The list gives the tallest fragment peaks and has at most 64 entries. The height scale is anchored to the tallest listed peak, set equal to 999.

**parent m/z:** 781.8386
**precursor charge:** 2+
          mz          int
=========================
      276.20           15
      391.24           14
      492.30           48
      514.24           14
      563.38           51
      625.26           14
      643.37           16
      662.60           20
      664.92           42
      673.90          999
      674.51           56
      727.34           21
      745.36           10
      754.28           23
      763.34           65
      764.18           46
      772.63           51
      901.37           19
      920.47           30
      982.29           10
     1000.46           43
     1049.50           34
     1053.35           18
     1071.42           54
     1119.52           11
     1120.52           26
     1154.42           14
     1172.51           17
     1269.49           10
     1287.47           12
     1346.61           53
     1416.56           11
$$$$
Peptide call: SEPEAEEEVATDEK, 99%
PTMs: none
Monoisotopic mass: 1561.6631 Da
Error: -0.3 ppm
Bonds covered: 9 of 13
Assignments: 673.90 y12 2+, 1071.42 b10, 1346.61 y12, 563.38 y5, 492.30 y4, 1000.46 b9, 664.92 y12-H2O 2+, 1049.50 y9, 920.47 y8, 1120.52 y10, 754.28 b7-H2O, 901.37 b8, 1172.51 b11, 276.20 y2, 514.24 b5, 625.26 b6-H2O, 391.24 y3

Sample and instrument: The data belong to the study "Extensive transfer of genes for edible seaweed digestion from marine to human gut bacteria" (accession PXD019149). Material from Bacteroides thetaiotaomicron was analysed. Recorded for this sample: strain: 3731. Proteins were cut into peptides with trypsin. Instrument for these spectra: LTQ Orbitrap Classic. The fragment scans are low resolution (about ±0.5 m/z).